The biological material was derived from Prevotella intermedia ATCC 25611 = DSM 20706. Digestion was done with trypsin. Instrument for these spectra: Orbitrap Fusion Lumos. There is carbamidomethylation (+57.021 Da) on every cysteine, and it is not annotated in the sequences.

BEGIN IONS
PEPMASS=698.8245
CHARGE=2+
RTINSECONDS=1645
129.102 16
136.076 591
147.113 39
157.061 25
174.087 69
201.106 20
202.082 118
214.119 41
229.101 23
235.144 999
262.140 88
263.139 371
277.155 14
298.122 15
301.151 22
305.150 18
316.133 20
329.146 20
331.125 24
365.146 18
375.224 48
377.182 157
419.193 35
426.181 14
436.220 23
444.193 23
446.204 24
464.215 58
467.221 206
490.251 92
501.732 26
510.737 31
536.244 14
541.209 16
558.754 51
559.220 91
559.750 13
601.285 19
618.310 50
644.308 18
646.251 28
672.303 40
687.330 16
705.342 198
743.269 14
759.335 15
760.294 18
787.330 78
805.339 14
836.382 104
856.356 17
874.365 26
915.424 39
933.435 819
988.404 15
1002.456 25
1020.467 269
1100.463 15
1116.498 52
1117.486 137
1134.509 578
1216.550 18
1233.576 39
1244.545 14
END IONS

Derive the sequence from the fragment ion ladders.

Since the precursor at m/z 698.8245 has charge 2+, its neutral mass is 1395.634 Da.

For the y series, read from the C-terminus and start from water plus a proton (19.018):
y1 147.113: +128.095 = K
y2 262.140: +115.027 = D
y3 375.224: +113.084 = L/I
y4 490.251: +115.027 = D
y5 618.310: +128.059 = Q
y6 705.342: +87.032 = S
y7 836.382: +131.040 = M
y8 933.435: +97.053 = P
y9 1020.467: +87.032 = S
y10 1134.509: +114.042 = N
y11 1233.576: +99.067 = V
MH+ exceeds the last y ion by 163.07, corresponding to Y

The b series is read from the N-terminus and starts from a proton (1.007):
b2 263.139: +262.132 = a gap (could be V + Y, in either order)
b3 377.182: +114.043 = N
b4 464.215: +87.033 = S

Peptide match YVNSPMSQDIDK; calc. mass 1395.634 Da. Note that the steps do not separate L from I.

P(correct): 99%
Peak assignments: 147.113 y1, 262.140 y2, 375.224 y3, 490.251 y4, 618.310 y5, 705.342 y6, 836.382 y7, 933.435 y8, 467.221 y8^2, 1020.467 y9, 510.737 y9^2, 1134.509 y10, 1233.576 y11, 263.139 b2, 377.182 b3, 464.215 b4, 129.102 y1-H2O, 601.285 y5-NH3, 687.330 y6-H2O, 915.424 y8-H2O, 1002.456 y9-H2O, 501.732 y9-H2O^2, 1116.498 y10-H2O, 558.754 y10-H2O^2, 1216.550 y11-NH3, 446.204 b4-H2O, 235.144 a2, 436.220 a4, 174.087 internal NS-CO, 201.106 internal PM-CO, 202.082 internal NS, 214.119 internal VN, 229.101 internal PM, 298.122 internal SPM-H2O, 301.151 internal VNS, 316.133 internal SPM, 331.125 internal SQD, 444.193 internal PMSQ, 559.220 internal PMSQD, 672.303 internal PMSQDI, 136.076 imm(Y)